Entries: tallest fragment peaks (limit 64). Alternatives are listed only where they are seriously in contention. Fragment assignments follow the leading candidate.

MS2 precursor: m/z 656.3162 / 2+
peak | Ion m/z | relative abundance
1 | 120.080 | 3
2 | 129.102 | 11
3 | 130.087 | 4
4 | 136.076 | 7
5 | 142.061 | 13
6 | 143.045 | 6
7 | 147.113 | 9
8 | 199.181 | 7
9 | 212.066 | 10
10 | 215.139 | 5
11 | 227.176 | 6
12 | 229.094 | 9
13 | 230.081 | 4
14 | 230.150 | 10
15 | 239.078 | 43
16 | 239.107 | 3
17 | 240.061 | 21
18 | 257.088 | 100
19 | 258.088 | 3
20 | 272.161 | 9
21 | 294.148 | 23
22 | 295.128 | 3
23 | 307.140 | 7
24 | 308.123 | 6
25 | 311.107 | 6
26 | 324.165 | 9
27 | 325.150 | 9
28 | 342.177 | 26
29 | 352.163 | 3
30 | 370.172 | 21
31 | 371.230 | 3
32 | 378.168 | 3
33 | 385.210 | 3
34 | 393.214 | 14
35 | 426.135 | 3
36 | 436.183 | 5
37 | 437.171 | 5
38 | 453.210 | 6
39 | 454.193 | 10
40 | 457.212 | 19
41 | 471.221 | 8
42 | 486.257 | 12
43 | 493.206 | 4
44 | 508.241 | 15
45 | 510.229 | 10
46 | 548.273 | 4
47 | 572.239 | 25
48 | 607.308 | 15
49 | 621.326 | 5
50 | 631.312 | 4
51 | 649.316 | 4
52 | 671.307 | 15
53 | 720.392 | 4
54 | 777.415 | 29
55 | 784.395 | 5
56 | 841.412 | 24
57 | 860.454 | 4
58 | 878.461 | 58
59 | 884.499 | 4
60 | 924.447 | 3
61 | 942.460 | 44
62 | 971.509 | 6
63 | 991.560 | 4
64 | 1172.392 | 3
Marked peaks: 147.113 -> y1 +K | 294.148 -> y2 +M[Oxidation] | 457.212 -> y3 +Y | 572.239 -> y4 +D | 671.307 -> y5 +V | 784.395 -> y6 +L | 841.412 -> y7 +G | 942.460 -> y8 +T | 143.045 -> b1 +[Formyl]-N | 257.088 -> b2 +N | 370.172 -> b3 +I | 471.221 -> b4 +T | 129.102 -> y1-H2O | 130.087 -> y1-NH3 | 230.150 -> y2-CH4SO | 393.214 -> y3-CH4SO | 508.241 -> y4-CH4SO | 607.308 -> y5-CH4SO | 720.392 -> y6-CH4SO | 777.415 -> y7-CH4SO | 878.461 -> y8-CH4SO | 924.447 -> y8-H2O | 239.078 -> b2-H2O | 240.061 -> b2-NH3 | 352.163 -> b3-H2O | 453.210 -> b4-H2O | 454.193 -> b4-NH3 | 510.229 -> b5-H2O | 229.094 -> a2 | 342.177 -> a3 | 215.139 -> int IT | 272.161 -> int ITG | 311.107 -> int YM[Oxidation] | 371.230 -> int TGLV | 378.168 -> int VDY | 385.210 -> int GLVD | 426.135 -> int DYM[Oxidation] | 136.076 -> Imm-Y
Peptide call: [Formyl]-NNITGLVDYM[Oxidation]K - probable
Precursor error: +0.1 ppm | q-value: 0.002 | From protein: Photosystem II cytochrome c550 (psbV, A0A6B7IKI5) | Measured neutral mass: 1310.618 Da | Residues the ladder does not order: none

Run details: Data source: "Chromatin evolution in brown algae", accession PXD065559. Conditions of this sample: organism: Undaria pinnatifida; medium: Provasoli enriched seawater; extract: acid-extracted histones, in-gel trypsin digest; method: Orbitrap Astral, data-dependent acquisition. The protein sample was treated with trypsin for digestion. Dissociation method: HCD.